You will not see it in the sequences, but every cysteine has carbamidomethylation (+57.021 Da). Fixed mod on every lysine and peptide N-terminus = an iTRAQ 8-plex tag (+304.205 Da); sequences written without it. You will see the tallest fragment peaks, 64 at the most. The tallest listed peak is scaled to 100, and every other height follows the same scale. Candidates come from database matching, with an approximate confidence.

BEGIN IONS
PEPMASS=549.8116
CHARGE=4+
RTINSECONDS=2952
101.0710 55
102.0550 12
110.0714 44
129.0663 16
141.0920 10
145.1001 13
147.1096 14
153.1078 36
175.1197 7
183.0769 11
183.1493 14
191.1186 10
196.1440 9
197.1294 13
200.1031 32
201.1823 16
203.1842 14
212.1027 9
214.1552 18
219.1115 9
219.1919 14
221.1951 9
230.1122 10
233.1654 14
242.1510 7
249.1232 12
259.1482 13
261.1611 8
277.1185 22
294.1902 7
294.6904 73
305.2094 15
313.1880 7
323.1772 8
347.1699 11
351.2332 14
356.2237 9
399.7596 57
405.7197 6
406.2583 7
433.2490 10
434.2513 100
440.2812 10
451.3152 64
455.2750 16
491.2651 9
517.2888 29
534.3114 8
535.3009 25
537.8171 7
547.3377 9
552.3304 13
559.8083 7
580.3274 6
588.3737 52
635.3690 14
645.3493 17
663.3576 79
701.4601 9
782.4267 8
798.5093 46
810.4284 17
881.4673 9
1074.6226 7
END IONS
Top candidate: ETQFAQIFEPLHK
Confidence: confident, 99%
Mods: only the fixed ones | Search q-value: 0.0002 | Protein match: PDS5 cohesin associated factor B (PDS5B, A0A452DTN3) | Residues: 741-753 | Species: Capra hircus | Observed mass: 2195.217 Da
Assigned peaks: 101.0710 = imm Q | 102.0550 = imm E | 110.0714 = imm H | 191.1186 = FA-CO internal | 200.1031 = AQ internal | 212.1027 = TQ-H2O internal | 214.1552 = QI-CO internal | 219.1115 = FA internal | 230.1122 = TQ internal | 233.1654 = IF-CO internal | 242.1510 = QI internal | 249.1232 = FE-CO internal | 261.1611 = IF internal | 277.1185 = FE internal | 294.6904 = y2²⁺ | 305.2094 = whole tag | 313.1880 = AQI internal | 347.1699 = QFA internal | 351.2332 = y3²⁺ | 399.7596 = y4²⁺ | 406.2583 = a1 | 434.2513 = b1 | 451.3152 = y1 | 455.2750 = y5-H2O²⁺ | 517.2888 = b2-H2O | 535.3009 = b2 | 537.8171 = y6²⁺ | 588.3737 = y2 | 635.3690 = a3 | 645.3493 = b3-H2O | 663.3576 = b3 | 701.4601 = y3 | 782.4267 = a4 | 798.5093 = y4 | 810.4284 = b4 | 881.4673 = b5 | 1074.6226 = y6

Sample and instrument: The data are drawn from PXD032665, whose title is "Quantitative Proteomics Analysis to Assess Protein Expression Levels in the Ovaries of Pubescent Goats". Sample: Capra hircus. Experimental condition: strain: Anhui white goat; material: ovary; itraq mix: prepubertal and pubertal ovaries. Proteins were digested with trypsin. Acquired on Q Exactive HF.